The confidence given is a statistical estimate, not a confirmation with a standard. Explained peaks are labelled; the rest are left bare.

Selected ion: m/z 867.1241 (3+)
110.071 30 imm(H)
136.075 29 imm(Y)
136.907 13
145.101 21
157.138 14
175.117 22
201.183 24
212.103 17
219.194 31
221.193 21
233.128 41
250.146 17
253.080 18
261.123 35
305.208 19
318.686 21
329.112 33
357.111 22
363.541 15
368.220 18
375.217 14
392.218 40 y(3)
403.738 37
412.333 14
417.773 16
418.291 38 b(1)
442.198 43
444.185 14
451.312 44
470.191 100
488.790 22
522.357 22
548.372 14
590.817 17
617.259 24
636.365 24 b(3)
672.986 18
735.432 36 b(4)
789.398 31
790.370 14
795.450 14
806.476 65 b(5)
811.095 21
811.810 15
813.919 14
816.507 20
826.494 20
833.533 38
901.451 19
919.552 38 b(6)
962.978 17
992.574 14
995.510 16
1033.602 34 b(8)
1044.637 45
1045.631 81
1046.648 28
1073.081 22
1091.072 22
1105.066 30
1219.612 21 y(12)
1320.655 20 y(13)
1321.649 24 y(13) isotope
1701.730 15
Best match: (+304.21)-LAM(+15.99)VAIGGM(+15.99)VTGSAITGHGFPYL, 0.90
Mods: an iTRAQ 8-plex tag on the N-terminus, oxidation on M3 and oxidation on M9
Elemental formula: C110[13C]7H187N28[15N]O33S2
Calculated monoisotopic mass: 2598.3493 Da
Precursor error: +0.5 ppm
Intensity explained: 24%
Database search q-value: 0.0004
Protein match: Uncharacterized protein (PTTT1_LOCUS15981, A0A8J9SJA6)
Position in protein: 118-140
Protein's organism: Phaeodactylum tricornutum
Precursor neutral mass: 2598.350 Da
Residues whose order the peaks leave open: A2-M3, M9-V10, G12-F20, P21-L23

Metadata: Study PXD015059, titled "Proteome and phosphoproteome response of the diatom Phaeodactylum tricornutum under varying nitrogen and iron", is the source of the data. Sample origin: Phaeodactylum tricornutum. Experimental condition: material: cells. Digest: trypsin. Acquisition instrument: LTQ Orbitrap Velos.